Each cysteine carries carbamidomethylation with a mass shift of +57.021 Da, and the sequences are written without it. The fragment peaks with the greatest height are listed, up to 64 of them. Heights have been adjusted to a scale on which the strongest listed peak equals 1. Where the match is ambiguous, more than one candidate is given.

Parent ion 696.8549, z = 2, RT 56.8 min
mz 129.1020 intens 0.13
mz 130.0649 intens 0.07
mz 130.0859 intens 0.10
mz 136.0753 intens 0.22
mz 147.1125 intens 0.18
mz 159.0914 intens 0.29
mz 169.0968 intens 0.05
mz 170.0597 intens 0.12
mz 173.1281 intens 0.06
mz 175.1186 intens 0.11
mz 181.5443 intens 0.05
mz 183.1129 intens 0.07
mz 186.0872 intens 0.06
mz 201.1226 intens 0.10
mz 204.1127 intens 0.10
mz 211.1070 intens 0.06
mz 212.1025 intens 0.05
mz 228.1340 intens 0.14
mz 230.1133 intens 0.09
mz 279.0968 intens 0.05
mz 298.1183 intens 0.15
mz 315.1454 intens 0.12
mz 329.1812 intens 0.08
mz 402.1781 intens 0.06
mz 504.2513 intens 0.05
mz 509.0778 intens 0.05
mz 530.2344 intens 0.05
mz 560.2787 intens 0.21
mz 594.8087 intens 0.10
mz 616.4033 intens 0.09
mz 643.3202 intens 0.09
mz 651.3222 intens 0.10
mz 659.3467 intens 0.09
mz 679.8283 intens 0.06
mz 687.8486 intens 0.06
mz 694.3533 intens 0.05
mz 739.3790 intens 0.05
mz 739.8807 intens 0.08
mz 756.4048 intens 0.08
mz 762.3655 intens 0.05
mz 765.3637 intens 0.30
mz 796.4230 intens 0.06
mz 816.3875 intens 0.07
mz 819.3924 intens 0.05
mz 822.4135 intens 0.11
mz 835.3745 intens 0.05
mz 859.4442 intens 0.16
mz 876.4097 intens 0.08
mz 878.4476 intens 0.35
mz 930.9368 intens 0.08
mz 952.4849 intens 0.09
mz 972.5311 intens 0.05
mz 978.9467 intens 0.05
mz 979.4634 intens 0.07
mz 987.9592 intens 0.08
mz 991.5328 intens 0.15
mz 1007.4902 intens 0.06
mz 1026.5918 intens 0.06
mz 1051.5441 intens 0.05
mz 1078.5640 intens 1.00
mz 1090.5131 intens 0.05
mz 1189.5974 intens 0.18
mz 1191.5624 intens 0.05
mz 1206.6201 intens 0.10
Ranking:
1) WQSLLNFNSQR: near certain, 99%
Modifications: none
Calculated mass: 1391.6946 Da
Bonds covered: 8 of 10
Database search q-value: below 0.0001
Taxon: Homo sapiens
Observed mass: 1391.695 Da
Labelled peaks: imm(W) 159.09; int. SL-CO 173.13; y1 175.12; int. SL-H2O 183.11; int. SL 201.12; int. LN 228.13; b2-NH3 298.12; b2 315.15; int. QSL 329.18; b3 402.18; y4 504.25; y10-H2O^2 594.81; y5 651.32; parent-H2O^2 687.85; y6 765.36; y7 878.45; y8 991.53; y9 1078.56; y10-NH3 1189.60; y10 1206.62

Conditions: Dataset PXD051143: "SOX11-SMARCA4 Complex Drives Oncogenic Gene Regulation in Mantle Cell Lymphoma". The sample originates from Homo sapiens. Recorded for this sample: strain: JVM2; material: nuclear protein extract; genotype: BioID2-SOX11 fusion; treatment: doxycycline 0.1 ug/mL and biotin 50 uM; time: 24 h; extract: streptavidin pull-down of biotinylated proteins. Digestion protease: trypsin. These are HCD spectra acquired on Orbitrap Fusion Lumos.